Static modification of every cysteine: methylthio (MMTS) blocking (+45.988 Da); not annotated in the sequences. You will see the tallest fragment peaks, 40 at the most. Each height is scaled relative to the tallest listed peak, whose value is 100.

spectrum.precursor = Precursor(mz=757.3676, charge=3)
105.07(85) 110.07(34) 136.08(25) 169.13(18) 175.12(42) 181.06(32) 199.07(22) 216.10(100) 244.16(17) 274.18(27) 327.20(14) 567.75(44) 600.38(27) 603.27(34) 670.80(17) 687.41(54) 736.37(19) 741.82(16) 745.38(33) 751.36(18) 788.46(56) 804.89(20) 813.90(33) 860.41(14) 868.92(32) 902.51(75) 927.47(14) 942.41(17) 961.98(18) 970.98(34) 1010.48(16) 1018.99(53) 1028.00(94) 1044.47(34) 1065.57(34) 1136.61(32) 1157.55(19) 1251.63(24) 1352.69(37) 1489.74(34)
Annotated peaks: 175.12 (y1), 600.38 (y5), 687.41 (y6), 788.46 (y7), 902.51 (y8), 1065.57 (y9), 1136.61 (y10), 1251.63 (y11), 1352.69 (y12), 1489.74 (y13), 745.38 (y13^2), 813.90 (y14^2), 927.47 (y16^2), 970.98 (y17^2), 1028.00 (y18^2), 216.10 (b2), 567.75 (b10^2), 603.27 (b11^2), 741.82 (b13^2), 736.37 (y13-H2O^2), 804.89 (y14-H2O^2), 868.92 (y15-H2O^2), 961.98 (y17-H2O^2), 1018.99 (y18-H2O^2), 751.36 (prec-H2O^3), 327.20 (int. NLV), 110.07 (immonium H), 136.08 (immonium Y)
Peptide matches:
  SQNSVQHHTDAYNTSNLVVR | 0.99
Mods: none | Formula: C94H148N32O34 | Intensity explained: 77% | Order not shown by the fragments: S1-Q2, V5-Q6, N16-V19

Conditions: Organism(s): Gallus gallus. Spleen homogenized in SDS buffer, FASP digestion with trypsin/LysC after TCEP reduction and MMTS alkylation; nanoAcquity UPLC RP-18 160 min gradient, Q Exactive, data-dependent top-12 MS/MS, label-free quantification. Recorded for this sample: strain: specific-pathogen-free White Leghorn; material: spleen; time: 4 days post-infection. The digestion used trypsin. The instrument used was Q Exactive.